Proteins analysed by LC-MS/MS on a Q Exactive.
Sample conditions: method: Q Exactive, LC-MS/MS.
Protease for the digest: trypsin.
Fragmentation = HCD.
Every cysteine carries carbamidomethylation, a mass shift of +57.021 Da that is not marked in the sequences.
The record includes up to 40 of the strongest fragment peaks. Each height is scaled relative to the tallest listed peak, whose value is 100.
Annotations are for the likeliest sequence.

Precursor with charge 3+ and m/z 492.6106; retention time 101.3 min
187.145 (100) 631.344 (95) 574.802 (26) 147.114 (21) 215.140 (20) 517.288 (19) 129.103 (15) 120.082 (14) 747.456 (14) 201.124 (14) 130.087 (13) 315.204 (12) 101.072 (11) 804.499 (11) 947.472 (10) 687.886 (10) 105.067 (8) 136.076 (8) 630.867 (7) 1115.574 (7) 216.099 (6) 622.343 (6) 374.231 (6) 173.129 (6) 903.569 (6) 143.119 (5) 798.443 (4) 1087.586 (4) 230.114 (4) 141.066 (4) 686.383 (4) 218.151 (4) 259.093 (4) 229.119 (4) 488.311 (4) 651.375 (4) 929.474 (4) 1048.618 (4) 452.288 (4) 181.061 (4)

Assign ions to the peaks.
129.103 -> y(1)-H2O; 130.087 -> y(1)-NH3; 147.114 -> y(1); 187.145 -> a(2); 201.124 -> y(2)-NH3; 215.140 -> b(2); 218.151 -> y(2); 229.119 -> int. LD; 315.204 -> y(3); 517.288 -> y(10)^2; 574.802 -> y(11)^2; 622.343 -> y(12)-H2O^2; 631.344 -> y(12)^2; 687.886 -> y(13)^2

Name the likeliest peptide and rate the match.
{"TLLDSLRSTSSPAK": 0.99}

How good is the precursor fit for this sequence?
Calculation gives m/z 492.6070, hence an error of +7.3 ppm.

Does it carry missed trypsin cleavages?
Missed after R7; count 1.